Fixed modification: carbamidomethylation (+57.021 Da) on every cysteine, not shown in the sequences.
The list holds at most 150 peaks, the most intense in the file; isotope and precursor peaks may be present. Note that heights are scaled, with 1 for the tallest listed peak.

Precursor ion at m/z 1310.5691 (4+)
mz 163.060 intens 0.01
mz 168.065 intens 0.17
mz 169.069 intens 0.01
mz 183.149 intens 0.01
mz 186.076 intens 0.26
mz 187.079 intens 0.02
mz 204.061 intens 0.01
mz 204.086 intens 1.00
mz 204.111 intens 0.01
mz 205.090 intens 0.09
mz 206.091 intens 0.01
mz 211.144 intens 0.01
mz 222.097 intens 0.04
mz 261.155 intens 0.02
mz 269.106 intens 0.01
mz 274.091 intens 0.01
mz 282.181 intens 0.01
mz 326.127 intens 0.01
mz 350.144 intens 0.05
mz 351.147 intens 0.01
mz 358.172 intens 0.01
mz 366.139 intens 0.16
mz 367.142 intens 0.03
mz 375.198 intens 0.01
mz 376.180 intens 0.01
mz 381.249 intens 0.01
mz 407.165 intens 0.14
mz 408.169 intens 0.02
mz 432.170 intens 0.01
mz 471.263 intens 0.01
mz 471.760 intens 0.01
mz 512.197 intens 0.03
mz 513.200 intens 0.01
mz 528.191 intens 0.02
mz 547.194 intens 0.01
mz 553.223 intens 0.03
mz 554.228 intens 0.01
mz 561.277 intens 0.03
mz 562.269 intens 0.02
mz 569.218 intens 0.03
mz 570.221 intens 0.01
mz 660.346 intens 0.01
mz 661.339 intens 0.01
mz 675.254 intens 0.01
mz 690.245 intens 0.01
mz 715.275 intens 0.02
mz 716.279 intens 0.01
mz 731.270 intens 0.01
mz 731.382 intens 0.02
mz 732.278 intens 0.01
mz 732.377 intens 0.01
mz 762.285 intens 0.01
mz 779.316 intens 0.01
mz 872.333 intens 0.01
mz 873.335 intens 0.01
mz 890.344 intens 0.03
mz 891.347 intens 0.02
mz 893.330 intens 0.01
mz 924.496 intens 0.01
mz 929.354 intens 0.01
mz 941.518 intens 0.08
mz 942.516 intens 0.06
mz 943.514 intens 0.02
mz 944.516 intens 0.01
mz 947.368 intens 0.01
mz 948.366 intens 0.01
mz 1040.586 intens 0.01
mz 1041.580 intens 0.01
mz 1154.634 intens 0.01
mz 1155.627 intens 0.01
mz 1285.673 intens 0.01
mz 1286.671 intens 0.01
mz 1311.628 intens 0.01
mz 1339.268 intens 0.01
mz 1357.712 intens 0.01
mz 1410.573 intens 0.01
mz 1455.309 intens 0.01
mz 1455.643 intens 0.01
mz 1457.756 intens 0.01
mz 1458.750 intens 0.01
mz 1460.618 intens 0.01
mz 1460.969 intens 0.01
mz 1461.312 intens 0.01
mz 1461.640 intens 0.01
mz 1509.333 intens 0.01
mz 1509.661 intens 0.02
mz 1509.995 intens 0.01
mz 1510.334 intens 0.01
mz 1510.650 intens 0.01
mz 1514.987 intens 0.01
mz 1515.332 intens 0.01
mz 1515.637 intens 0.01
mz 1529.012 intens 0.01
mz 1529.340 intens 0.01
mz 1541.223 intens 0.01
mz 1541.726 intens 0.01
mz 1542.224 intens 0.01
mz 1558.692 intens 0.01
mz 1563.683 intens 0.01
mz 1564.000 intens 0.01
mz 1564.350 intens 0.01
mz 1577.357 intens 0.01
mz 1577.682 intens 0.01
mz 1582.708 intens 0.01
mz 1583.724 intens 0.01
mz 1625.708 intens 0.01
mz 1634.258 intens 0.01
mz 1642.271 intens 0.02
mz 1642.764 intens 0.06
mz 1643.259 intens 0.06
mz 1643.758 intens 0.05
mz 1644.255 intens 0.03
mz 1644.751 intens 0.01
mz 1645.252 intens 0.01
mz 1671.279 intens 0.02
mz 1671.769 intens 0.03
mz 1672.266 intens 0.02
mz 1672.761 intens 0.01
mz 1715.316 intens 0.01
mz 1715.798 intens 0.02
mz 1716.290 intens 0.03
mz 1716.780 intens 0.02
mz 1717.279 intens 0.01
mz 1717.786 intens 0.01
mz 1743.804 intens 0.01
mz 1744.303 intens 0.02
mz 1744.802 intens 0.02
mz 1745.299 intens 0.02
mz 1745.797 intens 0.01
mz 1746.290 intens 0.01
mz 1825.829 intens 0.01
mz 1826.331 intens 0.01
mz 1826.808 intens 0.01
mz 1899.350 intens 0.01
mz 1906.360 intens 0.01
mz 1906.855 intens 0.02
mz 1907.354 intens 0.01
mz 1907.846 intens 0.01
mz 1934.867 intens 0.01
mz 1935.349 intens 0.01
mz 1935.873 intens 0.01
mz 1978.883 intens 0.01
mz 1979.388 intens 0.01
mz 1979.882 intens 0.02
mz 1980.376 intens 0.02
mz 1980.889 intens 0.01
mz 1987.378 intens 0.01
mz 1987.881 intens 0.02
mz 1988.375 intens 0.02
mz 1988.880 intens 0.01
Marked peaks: no assignments
Proposed peptides: no confident match

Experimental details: The proteins underwent trypsin digestion. The data were collected using HCD fragmentation.